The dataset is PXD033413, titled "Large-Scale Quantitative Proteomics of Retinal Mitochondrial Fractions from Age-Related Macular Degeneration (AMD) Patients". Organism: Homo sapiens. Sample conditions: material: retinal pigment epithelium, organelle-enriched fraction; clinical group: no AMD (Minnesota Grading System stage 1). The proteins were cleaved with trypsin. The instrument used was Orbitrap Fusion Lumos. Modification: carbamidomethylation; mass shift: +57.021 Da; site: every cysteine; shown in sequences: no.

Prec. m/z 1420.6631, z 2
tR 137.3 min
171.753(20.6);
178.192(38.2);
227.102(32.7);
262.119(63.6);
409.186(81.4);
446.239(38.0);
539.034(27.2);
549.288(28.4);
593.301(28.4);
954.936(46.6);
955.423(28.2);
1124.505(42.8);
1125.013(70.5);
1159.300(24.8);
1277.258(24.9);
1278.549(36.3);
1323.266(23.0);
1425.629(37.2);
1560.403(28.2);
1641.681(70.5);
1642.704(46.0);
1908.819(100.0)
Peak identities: y12 at 1278.549, y13 at 1425.629, y15 at 1641.681, y18 at 1908.819, y18^2+ at 954.936, y21^2+ at 1124.505, b2 at 262.119, b3 at 409.186, b5 at 593.301, internal PE at 227.102, internal NFLA at 446.239, y21^2+ M+1 at 1125.013
Ranked matches:
* FNFLAPELPAVSEFSTSETMGHSADR	0.90
Modifications: none | Formula: C125H186N32O42S | Calculated mass: 2839.3123 Da | Bond coverage: 7 of 25 | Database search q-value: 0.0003 | Source protein: Trifunctional enzyme subunit beta, mitochondrial (HADHB, P55084) | Taxon: Homo sapiens | Precursor neutral mass: 2839.312 Da | Order not shown by the fragments: F1-N2, L4-A5, P6-L8, P9-V11, S12-E13, S15-R26